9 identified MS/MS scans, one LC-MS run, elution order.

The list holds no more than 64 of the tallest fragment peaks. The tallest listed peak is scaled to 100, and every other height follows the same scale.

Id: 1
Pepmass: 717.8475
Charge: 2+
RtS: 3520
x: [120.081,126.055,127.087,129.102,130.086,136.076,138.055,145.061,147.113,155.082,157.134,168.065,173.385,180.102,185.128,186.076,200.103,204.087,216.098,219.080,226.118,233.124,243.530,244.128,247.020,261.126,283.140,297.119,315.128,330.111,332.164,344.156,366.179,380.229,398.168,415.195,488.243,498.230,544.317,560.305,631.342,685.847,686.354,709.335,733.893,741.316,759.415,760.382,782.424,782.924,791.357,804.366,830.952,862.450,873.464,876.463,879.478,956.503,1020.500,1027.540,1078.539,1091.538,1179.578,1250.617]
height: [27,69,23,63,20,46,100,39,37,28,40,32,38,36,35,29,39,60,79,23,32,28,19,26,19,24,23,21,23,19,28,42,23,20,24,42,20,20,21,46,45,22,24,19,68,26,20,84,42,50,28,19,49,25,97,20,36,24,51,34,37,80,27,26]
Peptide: SGAQAM[Oxidation]IEAGADAVK - 0.99
Peak labels:
129.102	y1-H2O
130.086	y1-NH3
145.061	b2
147.113	y1
200.103	internal AGA
216.098	b3
315.128	internal AGAD
332.164	internal AM[Oxidation]I
344.156	b4
398.168	b5-NH3
415.195	b5
498.230	b6-CH4SO
560.305	y6
631.342	y7
685.847	precursor-CH4SO²⁺
686.354	precursor-CH4SO²⁺+i
709.335	precursor-NH3²⁺
760.382	y8
873.464	y9
956.503	y10-CH4SO
1020.500	y10
1027.540	y11-CH4SO
1091.538	y11

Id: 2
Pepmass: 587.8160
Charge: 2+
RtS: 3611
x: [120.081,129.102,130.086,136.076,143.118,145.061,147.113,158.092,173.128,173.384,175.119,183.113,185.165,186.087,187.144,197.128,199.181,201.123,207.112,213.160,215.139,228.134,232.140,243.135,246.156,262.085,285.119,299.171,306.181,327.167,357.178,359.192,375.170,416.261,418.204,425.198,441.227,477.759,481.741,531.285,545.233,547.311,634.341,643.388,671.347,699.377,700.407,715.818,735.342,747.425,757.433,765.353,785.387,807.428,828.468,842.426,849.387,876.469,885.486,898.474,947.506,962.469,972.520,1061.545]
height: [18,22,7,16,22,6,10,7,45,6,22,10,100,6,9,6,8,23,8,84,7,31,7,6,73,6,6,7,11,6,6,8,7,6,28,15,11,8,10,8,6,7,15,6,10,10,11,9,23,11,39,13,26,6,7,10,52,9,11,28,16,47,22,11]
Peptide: IVINM[Oxidation]GIGDAR - 0.99
Peak labels:
158.092	y1-NH3
175.119	y1
185.165	a2
213.160	b2
228.134	internal IN
246.156	y2
262.085	internal NM[Oxidation]
357.178	internal IGDA
375.170	internal INM[Oxidation]
418.204	y4
425.198	y8²⁺
481.741	y9²⁺
531.285	y5
671.347	y7-CH4SO
735.342	y7
757.433	b7
785.387	y8-CH4SO
849.387	y8
898.474	y9-CH4SO
962.469	y9
1061.545	y10

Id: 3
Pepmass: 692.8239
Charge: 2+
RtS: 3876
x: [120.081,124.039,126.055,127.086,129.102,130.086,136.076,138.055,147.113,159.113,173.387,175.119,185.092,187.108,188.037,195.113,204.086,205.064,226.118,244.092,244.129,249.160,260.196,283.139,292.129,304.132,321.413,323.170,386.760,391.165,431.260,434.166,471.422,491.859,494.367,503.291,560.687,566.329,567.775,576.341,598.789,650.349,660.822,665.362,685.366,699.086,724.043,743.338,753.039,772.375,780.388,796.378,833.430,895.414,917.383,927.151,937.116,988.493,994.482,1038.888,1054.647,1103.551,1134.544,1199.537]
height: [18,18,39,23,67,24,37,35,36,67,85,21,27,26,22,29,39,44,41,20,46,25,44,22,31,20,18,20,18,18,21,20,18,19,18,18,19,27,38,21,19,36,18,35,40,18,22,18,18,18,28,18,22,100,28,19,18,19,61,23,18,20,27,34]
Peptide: SVGM[Oxidation]VDDAYNAVK - 0.99
Peak labels:
129.102	y1-H2O
130.086	y1-NH3
136.076	Y immonium
147.113	y1
159.113	a2
187.108	b2
226.118	b3-H2O
244.129	b3
304.132	internal VGM[Oxidation]
391.165	b4
431.260	y4
660.822	precursor-CH4SO²⁺
665.362	y6
780.388	y7
895.414	y8
994.482	y9
1134.544	y11-CH4SO

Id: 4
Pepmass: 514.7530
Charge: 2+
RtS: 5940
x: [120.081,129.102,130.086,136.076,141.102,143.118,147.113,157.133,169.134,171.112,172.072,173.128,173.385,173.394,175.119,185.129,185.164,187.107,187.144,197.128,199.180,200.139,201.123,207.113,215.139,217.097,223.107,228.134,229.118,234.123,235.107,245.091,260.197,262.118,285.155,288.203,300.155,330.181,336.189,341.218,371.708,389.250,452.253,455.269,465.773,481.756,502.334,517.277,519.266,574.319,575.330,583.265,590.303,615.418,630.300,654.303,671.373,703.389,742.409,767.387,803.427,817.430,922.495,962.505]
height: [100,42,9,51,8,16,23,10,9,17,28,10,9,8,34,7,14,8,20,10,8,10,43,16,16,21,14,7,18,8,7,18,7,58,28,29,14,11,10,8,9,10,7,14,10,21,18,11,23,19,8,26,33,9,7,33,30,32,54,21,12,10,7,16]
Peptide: FNLANFM[Oxidation]R - 0.99
Peak labels:
120.081	F immonium
175.119	y1
234.123	a2
245.091	b2-NH3
262.118	b2
519.266	y4-CH4SO
583.265	y4
590.303	y5-CH4SO
654.303	y5
703.389	y6-CH4SO
767.387	y6
817.430	y7-CH4SO

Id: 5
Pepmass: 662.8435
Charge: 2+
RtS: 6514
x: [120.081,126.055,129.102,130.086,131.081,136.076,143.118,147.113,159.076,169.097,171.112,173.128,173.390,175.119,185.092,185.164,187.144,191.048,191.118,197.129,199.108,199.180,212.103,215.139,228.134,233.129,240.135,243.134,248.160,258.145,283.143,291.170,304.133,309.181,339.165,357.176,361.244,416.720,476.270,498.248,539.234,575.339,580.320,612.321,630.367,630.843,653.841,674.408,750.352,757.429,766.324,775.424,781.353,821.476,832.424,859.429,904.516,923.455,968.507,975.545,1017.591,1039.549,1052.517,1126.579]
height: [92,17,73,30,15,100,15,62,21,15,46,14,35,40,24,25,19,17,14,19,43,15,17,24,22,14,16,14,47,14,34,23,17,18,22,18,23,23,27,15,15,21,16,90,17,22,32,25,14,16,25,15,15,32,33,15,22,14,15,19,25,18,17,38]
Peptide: TPSAM[Oxidation]FVVDITK - 0.99
Peak labels:
120.081	F immonium
129.102	y1-H2O
130.086	y1-NH3
131.081	internal SA-CO
147.113	y1
159.076	internal SA
171.112	a2
185.092	internal PS
187.144	internal IT-CO
197.129	internal IT-H2O
199.108	b2
215.139	internal IT
248.160	y2
258.145	a3
339.165	b4-H2O
357.176	b4
361.244	y3
476.270	y4
575.339	y5
580.320	y11-CH4SO²⁺
612.321	y11²⁺
630.843	precursor-CH4SO²⁺
653.841	precursor-H2O²⁺
674.408	y6
750.352	b7
821.476	y7
904.516	y8-CH4SO
968.507	y8
975.545	y9-CH4SO
1039.549	y9
1126.579	y10

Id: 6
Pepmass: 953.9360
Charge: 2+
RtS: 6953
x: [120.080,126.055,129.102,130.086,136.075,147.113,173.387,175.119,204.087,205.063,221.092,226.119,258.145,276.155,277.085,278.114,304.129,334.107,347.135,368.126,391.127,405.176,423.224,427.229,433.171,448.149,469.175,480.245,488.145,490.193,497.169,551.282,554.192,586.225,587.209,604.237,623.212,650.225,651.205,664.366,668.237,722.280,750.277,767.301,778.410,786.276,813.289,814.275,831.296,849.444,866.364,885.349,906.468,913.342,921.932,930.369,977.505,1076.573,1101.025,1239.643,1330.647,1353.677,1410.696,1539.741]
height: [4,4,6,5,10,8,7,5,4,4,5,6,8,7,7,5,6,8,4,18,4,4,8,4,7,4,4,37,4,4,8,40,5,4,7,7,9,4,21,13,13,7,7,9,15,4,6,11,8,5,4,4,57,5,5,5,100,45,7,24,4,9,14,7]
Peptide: YGM[Oxidation]EGNYVAGANIAGFEK - 0.99
Peak labels:
120.080	F immonium
129.102	y1-H2O
130.086	y1-NH3
136.075	Y immonium
147.113	y1
205.063	internal GM[Oxidation]
221.092	b2
258.145	y2-H2O
276.155	y2
277.085	internal M[Oxidation]E
278.114	internal NY
304.129	b3-CH4SO
334.107	internal GM[Oxidation]E
368.126	b3
391.127	internal GM[Oxidation]EG
405.176	internal AGFE
423.224	y3
433.171	b4-CH4SO
448.149	internal M[Oxidation]EGN
469.175	a4
480.245	y4
490.193	b5-CH4SO
497.169	b4
551.282	y5
554.192	b5
604.237	b6-CH4SO
650.225	b6-H2O
651.205	b6-NH3
664.366	y6
668.237	b6
767.301	b7-CH4SO
778.410	y7
813.289	b7-H2O
814.275	b7-NH3
831.296	b7
849.444	y8
866.364	b8-CH4SO
906.468	y9
913.342	b8-NH3
921.932	precursor-CH4SO²⁺
930.369	b8
977.505	y10
1076.573	y11
1239.643	y12
1353.677	y13
1410.696	y14
1539.741	y15

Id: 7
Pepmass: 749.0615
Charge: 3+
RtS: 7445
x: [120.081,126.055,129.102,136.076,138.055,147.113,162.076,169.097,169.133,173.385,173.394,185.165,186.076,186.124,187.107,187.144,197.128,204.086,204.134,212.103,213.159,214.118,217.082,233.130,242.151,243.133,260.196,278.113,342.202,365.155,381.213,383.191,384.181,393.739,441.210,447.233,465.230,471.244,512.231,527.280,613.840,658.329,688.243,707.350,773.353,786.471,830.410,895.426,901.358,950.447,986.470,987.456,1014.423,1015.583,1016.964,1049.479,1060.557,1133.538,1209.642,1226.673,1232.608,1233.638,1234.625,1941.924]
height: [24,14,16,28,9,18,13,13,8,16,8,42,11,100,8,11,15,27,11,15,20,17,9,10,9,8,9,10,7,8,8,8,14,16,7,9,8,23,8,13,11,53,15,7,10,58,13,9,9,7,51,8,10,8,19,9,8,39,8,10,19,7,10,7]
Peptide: VIEEIGTYNPNTQPSTIQIK - 0.90
Peak labels:
129.102	y1-H2O
136.076	Y immonium
147.113	y1
185.165	a2
213.159	b2
260.196	y2
342.202	b3
393.739	y7²⁺
441.210	internal PNTQ
471.244	b4
527.280	internal PSTIQ
613.840	y11²⁺
786.471	y7
1015.583	y9
1209.642	y11-NH3
1226.673	y11

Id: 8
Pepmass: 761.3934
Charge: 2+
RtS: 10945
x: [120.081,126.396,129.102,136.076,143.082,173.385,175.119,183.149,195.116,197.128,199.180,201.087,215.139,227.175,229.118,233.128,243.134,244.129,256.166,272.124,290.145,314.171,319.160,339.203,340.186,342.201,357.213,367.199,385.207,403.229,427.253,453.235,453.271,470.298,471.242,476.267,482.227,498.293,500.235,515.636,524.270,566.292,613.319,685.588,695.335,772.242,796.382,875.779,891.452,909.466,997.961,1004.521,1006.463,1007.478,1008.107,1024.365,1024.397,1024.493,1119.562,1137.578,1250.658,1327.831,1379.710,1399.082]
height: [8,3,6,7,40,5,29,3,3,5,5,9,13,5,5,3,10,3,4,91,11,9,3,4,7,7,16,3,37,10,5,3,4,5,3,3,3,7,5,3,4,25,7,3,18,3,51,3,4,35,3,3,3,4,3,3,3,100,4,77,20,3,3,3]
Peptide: AAEILDLTEYLDR - 0.99
Peak labels:
136.076	Y immonium
143.082	b2
175.119	y1
197.128	internal LT-H2O
199.180	internal IL-CO
201.087	internal AE
215.139	internal LT
227.175	internal IL
229.118	internal LD
243.134	internal EI
244.129	a3
272.124	b3
290.145	y2
314.171	internal AEI
342.201	internal ILD
357.213	a4
367.199	b4-H2O
385.207	b4
403.229	y3
427.253	internal AEIL
470.298	a5
471.242	internal EILD
498.293	b5
566.292	y4
613.319	b6
695.335	y5
796.382	y6
891.452	y7-H2O
909.466	y7
1024.493	y8
1119.562	b10
1137.578	y9
1250.658	y10
1379.710	y11

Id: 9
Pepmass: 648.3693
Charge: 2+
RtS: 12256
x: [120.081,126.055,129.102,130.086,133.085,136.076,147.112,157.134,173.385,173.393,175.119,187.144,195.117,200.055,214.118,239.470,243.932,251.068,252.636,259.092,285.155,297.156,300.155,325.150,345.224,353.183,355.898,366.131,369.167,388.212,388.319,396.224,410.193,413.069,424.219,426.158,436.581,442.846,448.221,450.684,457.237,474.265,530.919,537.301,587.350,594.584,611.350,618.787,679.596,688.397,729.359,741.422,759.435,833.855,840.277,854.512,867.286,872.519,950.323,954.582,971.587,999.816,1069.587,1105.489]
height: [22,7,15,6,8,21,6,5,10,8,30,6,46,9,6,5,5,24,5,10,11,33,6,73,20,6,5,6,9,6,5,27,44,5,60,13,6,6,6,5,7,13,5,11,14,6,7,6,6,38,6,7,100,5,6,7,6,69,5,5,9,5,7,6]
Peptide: [Gln->pyro-Glu]-QNVVLATIEGLR - 0.99
Peak labels:
175.119	y1
214.118	internal NV
297.156	a3
300.155	internal IEG
325.150	b3
345.224	y3
396.224	a4
424.219	b4
457.237	y4-NH3
474.265	y4
537.301	b5
587.350	y5
688.397	y6
741.422	y7-H2O
759.435	y7
854.512	y8-H2O
872.519	y8
971.587	y9

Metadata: Experimental condition: organism: human gut microbiota; material: fecal microbes (stool). Protease for the digest: trypsin. Mass spectrometer: Orbitrap Fusion. Fragmentation method: HCD.